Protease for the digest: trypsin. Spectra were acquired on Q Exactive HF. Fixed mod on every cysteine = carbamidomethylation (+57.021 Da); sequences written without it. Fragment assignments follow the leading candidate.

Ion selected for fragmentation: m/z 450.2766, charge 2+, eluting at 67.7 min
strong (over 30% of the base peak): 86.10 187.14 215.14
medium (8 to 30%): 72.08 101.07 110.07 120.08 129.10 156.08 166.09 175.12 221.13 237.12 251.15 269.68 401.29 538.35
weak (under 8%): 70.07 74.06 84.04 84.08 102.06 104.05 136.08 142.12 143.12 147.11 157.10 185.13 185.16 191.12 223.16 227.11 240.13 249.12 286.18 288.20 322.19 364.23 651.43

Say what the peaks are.
m/z 175.12: y1 +R
m/z 288.20: y2 +I
m/z 401.29: y3 +L
m/z 538.35: y4 +H
m/z 269.68: y4++
m/z 651.43: y5 +L
m/z 249.12: b2 +TF
m/z 74.06: a1
m/z 221.13: a2
m/z 364.23: internal LHL
m/z 86.10: Imm-L/I
m/z 110.07: Imm-H
m/z 120.08: Imm-F

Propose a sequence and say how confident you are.
TFLHLIR, 99%

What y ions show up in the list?
y1, y2, y3, y4 and y5.

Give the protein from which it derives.
Dihydrofolate reductase (folA, P0A017), residues 151 to 157; it is shared, with other genes numbering 6.

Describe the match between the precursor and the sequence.
The m/z calculates to 450.2767, so the error is -0.2 ppm.